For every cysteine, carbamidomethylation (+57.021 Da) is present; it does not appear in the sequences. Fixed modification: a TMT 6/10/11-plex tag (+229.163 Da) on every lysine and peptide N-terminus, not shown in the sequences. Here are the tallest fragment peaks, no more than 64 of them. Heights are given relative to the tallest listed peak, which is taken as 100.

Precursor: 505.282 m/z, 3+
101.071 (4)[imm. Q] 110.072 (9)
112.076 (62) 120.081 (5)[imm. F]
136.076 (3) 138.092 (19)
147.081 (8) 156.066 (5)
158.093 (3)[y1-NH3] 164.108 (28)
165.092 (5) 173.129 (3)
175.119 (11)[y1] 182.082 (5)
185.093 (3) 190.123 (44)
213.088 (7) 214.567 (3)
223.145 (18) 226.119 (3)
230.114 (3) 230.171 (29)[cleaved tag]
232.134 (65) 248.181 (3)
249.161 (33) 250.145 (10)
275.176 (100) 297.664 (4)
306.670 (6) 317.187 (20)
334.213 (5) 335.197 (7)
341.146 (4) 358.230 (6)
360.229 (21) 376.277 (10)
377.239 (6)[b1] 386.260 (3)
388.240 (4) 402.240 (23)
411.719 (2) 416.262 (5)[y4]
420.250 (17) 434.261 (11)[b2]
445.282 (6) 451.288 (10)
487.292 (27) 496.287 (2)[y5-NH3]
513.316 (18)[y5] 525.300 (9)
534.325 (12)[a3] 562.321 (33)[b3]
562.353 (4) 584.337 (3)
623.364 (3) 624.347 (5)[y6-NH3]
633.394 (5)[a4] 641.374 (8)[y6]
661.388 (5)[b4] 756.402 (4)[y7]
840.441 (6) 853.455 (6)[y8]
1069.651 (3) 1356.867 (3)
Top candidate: FGQVPDQPAGLR
Reliability: firm
PTMs: only the fixed ones
Elemental formula: C65[13C]4H109N18[15N]O19
Monoisotopic mass: 1512.8252 Da
Explained intensity: 21%
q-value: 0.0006
Source protein: Guanine nucleotide-exchange factor SEC12 (PREB, Q9HCU5)
Taxon: Homo sapiens
Precursor neutral mass: 1512.824 Da
Residues whose order the peaks leave open: A9-L11

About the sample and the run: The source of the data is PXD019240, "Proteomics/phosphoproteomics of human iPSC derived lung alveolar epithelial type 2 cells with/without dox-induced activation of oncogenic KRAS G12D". Organism of origin: Homo sapiens. Recorded for this sample: strain: iPSC line with NKX2-1 GFP and SFTPC tdTomato reporters; material: iPSC-derived alveolar epithelial type 2 cells; genotype: doxycycline-inducible KRAS G12D in AAVS1; extract: whole proteome; tmt mix: doxycycline vs vehicle. Cleavage enzyme: trypsin. Measurements were performed with Q Exactive HF-X as the instrument. Where isotope peaks gave a fragment's charge, it was converted to its singly charged m/z.